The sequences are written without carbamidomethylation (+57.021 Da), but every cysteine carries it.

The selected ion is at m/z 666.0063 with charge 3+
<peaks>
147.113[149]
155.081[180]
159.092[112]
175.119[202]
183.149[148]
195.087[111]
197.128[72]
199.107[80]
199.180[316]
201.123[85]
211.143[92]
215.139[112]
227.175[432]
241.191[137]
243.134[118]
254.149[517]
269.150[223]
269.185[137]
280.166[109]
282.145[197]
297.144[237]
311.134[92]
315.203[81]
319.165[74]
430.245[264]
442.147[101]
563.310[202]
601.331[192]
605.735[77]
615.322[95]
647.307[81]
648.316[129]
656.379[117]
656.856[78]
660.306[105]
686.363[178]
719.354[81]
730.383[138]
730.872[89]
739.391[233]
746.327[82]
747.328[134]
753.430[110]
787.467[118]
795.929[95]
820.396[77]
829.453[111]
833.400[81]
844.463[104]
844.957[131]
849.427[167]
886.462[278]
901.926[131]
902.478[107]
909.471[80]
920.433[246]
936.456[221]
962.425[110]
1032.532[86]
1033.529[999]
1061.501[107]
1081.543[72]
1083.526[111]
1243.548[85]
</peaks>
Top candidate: LLVPSGSVCFSYANAPWK - 99%
Theoretical neutral mass: 1994.9924 Da | Error: +2.3 ppm | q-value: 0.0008 | Source protein: Myosin XVB (Myo15b, I7HPW8) | Taxon: Mus musculus | Neutral mass: 1994.997 Da
Annotated peaks:
mz,ion
147.11,y1
159.09,imm(W)
199.18,a2
227.18,b2
430.25,y3
615.32,y5
686.36,y6
849.43,y7
936.46,y8
1083.53,y9
1243.55,y10

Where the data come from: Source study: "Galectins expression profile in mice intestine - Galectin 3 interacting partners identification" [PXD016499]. Sampled organism(s): Mus musculus. Recorded for this sample: strain: C57BL/6; material: jejunum enterocytes. Cleaved with trypsin. Fragmented by HCD.